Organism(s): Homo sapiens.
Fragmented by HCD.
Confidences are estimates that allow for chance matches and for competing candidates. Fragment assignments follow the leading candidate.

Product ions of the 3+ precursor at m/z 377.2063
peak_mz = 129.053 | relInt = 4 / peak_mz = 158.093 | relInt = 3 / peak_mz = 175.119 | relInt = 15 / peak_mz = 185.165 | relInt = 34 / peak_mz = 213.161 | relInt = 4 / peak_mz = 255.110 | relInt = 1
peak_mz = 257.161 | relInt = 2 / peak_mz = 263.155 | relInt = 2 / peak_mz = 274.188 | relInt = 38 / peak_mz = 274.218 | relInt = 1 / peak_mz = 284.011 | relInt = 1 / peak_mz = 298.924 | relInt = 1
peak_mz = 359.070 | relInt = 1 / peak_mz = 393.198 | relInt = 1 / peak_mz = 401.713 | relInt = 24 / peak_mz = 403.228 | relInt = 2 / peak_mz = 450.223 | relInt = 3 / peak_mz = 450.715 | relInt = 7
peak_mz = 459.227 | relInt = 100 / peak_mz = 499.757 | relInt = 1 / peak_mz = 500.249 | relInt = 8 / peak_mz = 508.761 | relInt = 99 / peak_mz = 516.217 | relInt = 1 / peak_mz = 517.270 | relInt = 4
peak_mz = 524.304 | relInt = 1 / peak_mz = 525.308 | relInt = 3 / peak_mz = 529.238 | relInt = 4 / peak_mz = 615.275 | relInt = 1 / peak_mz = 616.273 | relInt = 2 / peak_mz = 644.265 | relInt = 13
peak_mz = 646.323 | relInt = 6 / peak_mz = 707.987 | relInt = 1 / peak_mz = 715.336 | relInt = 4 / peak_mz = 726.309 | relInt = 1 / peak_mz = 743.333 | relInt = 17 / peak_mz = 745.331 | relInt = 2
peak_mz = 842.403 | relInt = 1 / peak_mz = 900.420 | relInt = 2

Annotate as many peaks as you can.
[(158.093, "y1-NH3+"), (175.119, "y1+"), (185.165, "a2+"), (213.161, "b2+"), (257.161, "y2-NH3+"), (274.188, "y2+"), (393.198, "y6-NH3++"), (401.713, "y6++"), (403.228, "y3+"), (450.223, "y7-H2O++"), (450.715, "y7-NH3++"), (459.227, "y7++"), (499.757, "y8-H2O++"), (500.249, "y4-NH3+"), (508.761, "y8++"), (517.270, "y4+"), (529.238, "internal RENE"), (646.323, "y5+"), (900.420, "y7-NH3+")]

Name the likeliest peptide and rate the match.
LVDRENEVR [high]

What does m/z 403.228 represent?
The signal at m/z 403.228 is annotated y3+: the last 3 residues (EVR), charge 1+.

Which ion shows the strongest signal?
The peak at m/z 459.227 is the ion y7++, which here means the last 7 residues (DRENEVR), charge 2+.